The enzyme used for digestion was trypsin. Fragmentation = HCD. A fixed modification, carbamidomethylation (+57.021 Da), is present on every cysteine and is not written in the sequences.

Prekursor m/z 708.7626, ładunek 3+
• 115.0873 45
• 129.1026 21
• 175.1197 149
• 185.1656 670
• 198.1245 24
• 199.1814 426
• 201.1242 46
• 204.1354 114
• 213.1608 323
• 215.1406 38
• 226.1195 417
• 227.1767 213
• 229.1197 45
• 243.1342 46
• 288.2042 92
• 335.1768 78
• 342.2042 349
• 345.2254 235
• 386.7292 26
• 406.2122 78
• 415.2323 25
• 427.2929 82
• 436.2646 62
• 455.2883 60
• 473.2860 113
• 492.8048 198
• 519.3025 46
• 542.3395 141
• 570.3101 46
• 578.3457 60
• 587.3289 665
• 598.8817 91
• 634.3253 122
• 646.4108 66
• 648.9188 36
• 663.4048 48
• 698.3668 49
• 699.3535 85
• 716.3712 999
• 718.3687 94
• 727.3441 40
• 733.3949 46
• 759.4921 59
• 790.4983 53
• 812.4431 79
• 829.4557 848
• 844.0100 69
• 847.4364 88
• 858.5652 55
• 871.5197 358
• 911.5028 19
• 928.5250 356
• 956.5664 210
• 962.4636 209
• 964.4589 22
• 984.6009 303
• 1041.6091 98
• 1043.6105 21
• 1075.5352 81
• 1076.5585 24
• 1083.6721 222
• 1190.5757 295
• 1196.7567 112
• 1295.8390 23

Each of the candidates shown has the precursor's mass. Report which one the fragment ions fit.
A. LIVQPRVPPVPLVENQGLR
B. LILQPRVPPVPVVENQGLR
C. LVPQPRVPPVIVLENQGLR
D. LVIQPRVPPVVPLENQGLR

LVPQPRVPPVIVLENQGLR, listed as C.

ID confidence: firm
Annotated peaks: 175.1197 (y1) | 185.1656 (a2) | 198.1245 (internal PQ-CO) | 213.1608 (b2) | 215.1406 (internal LE-CO) | 226.1195 (internal PQ) | 243.1342 (internal LE) | 288.2042 (y2) | 342.2042 (internal VLE) | 345.2254 (y3) | 415.2323 (y7^2+) | 455.2883 (internal IVLE) | 473.2860 (y4) | 492.8048 (b9^2+) | 542.3395 (b10^2+) | 578.3457 (internal PQPRV) | 587.3289 (y5) | 598.8817 (b11^2+) | 646.4108 (internal PRVPPV) | 698.3668 (y6-H2O) | 716.3712 (y6) | 790.4983 (b7) | 829.4557 (y7) | 844.0100 (y15^2+) | 911.5028 (y8-NH3) | 928.5250 (y8) | 956.5664 (y17^2+) | 984.6009 (b9) | 1041.6091 (y9) | 1083.6721 (b10) | 1196.7567 (b11)